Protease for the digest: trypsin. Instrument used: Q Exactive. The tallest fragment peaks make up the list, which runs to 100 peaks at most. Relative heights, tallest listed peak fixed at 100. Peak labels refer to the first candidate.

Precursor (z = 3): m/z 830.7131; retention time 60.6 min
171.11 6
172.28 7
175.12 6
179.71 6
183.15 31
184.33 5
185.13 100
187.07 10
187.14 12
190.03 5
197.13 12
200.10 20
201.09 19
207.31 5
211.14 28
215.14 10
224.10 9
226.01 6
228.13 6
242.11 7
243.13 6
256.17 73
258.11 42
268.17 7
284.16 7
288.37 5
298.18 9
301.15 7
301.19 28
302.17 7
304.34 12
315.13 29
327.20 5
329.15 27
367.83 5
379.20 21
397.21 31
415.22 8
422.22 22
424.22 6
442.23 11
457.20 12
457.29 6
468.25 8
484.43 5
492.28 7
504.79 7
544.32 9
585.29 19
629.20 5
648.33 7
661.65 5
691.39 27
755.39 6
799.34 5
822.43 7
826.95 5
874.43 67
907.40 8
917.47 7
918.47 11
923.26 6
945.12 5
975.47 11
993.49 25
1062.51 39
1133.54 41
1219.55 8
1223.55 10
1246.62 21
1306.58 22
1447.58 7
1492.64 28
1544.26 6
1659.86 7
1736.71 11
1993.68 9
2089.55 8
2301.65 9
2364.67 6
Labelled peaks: 185.13 -> b2 | 256.17 -> b3 | 258.11 -> int. AAD | 284.16 -> y3-NH3 | 301.19 -> y3 | 315.13 -> int. DAQ | 327.20 -> b4 | 329.15 -> int. AADA | 424.22 -> b5-H2O | 442.23 -> b5 | 457.29 -> y4 | 544.32 -> y5 | 691.39 -> y6 | 822.43 -> y7 | 918.47 -> y8-H2O | 975.47 -> y9-H2O | 993.49 -> y9 | 1223.55 -> y11 | 1492.64 -> y14 | 1736.71 -> y16
Top candidate: AIAADAQIEDGPDDDGNMFSRPGK 99%
Chemical formula: C103H160N30O40S; Monoisotopic mass: 2489.1129 Da; Share of listed intensity explained: 40%; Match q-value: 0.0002; Order not shown by the fragments: A1-I2, A6-I8, E9-D10, G11-D13, G16-N17, P22-K24